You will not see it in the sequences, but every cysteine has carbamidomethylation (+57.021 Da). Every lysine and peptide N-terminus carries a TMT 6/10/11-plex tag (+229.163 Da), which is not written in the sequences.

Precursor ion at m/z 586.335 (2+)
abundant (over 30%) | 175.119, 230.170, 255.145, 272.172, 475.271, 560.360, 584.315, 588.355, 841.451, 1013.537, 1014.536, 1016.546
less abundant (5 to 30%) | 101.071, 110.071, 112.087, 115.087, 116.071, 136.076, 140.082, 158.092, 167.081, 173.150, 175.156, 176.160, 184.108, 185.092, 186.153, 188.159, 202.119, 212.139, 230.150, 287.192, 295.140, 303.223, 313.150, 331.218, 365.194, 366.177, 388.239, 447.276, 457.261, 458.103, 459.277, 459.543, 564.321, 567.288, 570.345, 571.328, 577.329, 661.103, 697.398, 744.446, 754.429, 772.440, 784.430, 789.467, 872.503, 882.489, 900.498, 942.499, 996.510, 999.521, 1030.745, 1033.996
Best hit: TGSLPSQPR
Confidence: 99%
Modifications: only the fixed ones
Calculated monoisotopic mass: 1170.6560 Da
Cleavages seen: 7 of 8
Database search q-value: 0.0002
Organism: Mus musculus
Order taken from the database: P5-S6
Annotated peaks: 101.071 [immonium Q], 112.087 [immonium R-NH3], 158.092 [y1-NH3], 167.081 [int. PS-H2O], 175.119 [y1], 185.092 [int. PS], 230.170 [cleaved tag], 255.145 [y2-NH3], 272.172 [y2], 295.140 [int. PSQ-H2O], 303.223 [a1], 313.150 [int. PSQ], 331.218 [b1], 388.239 [b2], 447.276 [a3], 457.261 [b3-H2O], 475.271 [b3], 560.360 [a4], 567.288 [y5-NH3], 570.345 [b4-H2O], 577.329 [precursor-H2O++], 584.315 [y5], 588.355 [b4], 697.398 [y6], 744.446 [a6], 754.429 [b6-H2O], 772.440 [b6], 784.430 [y7], 841.451 [y8], 872.503 [a7], 882.489 [b7-H2O], 900.498 [b7]

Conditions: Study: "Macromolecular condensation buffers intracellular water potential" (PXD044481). Sample origin: Mus musculus. Experimental condition: material: primary lung fibroblasts; tmt channels: control, hypoosmotic, hyperosmotic, low temperature, high temperature (duplicates) mixed in one run. Digested with trypsin. Fragmentation: HCD; instrument: Q Exactive.